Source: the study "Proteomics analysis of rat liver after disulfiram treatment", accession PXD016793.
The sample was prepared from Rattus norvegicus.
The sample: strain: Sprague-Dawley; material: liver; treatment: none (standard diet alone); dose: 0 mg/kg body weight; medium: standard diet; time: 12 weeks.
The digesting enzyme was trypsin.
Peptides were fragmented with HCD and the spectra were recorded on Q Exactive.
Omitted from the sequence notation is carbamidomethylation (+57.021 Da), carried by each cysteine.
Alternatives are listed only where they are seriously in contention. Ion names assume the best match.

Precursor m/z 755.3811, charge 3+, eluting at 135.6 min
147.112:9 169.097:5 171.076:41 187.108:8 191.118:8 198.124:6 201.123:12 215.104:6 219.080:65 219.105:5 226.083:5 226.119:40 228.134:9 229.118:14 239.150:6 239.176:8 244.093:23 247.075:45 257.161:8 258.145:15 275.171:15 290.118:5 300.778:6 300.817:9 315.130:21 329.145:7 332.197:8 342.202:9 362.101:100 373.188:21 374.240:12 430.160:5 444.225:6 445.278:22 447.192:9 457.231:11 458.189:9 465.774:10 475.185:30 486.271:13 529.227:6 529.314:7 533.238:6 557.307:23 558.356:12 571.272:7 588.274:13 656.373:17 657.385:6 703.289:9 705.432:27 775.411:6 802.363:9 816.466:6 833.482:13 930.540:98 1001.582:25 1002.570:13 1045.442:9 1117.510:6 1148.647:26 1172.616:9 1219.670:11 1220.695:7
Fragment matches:
147.112  y1
275.171  y2
374.240  y3
445.278  y4
558.356  y5
705.432  y6
833.482  y7
930.540  y8
465.774  y8²⁺
1001.582  y9
1148.647  y10
1219.670  y11
247.075  b2
362.101  b3
475.185  b4
588.274  b5
703.289  b6
802.363  b7
1045.442  b9
257.161  y2-H2O
258.145  y2-NH3
816.466  y7-NH3
219.080  a2
447.192  a4
169.097  AP internal
187.108  DV-CO internal
198.124  PQ-CO internal
201.123  DL-CO internal
215.104  DV internal
226.083  NE-H2O internal
226.119  PQ internal
228.134  VQ internal
229.118  DL internal
244.093  NE internal
315.130  NEA internal
329.145  DVN internal
332.197  FLA internal
342.202  DLI internal
373.188  PQF internal
444.225  FAPQ internal
457.231  DLID internal
458.189  DVNE internal
486.271  PQFL internal
557.307  PQFLA internal
656.373  PQFLAV internal
Peptide: DMDLIDVNEAFAPQFLAVQK, almost certain, 99%
Elemental formula: C102H158N24O32S
Explained intensity: 84%
Bonds covered: 17 of 19
From protein: 3-ketoacyl-CoA thiolase, mitochondrial (Acaa2, P13437)
Precursor neutral mass: 2263.121 Da